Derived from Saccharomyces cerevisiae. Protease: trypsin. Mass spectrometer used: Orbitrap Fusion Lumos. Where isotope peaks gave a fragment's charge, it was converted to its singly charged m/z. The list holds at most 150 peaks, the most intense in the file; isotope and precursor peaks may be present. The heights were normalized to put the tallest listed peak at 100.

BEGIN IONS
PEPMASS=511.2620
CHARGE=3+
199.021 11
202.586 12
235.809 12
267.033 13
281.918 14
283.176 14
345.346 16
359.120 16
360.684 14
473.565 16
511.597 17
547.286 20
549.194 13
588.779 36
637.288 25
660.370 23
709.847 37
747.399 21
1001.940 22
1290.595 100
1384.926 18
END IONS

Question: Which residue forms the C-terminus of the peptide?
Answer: Arginine (R)

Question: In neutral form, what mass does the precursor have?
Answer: Subtract 1.00728 from the m/z and multiply the result by 3: 1530.764 Da.

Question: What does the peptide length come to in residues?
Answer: 13 residues in total.

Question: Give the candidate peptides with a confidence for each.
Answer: LKNDENASLDKER
Match confidence: firm, 99%

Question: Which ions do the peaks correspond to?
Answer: 547.29 [y4] | 660.37 [y5] | 747.40 [y6] | 588.78 [y10(2+)] | 1290.60 [y11] | 709.85 [y12(2+)] | 473.57 [y12(3+)] | 637.29 [y11-17(2+)] | 359.12 [internal NDE]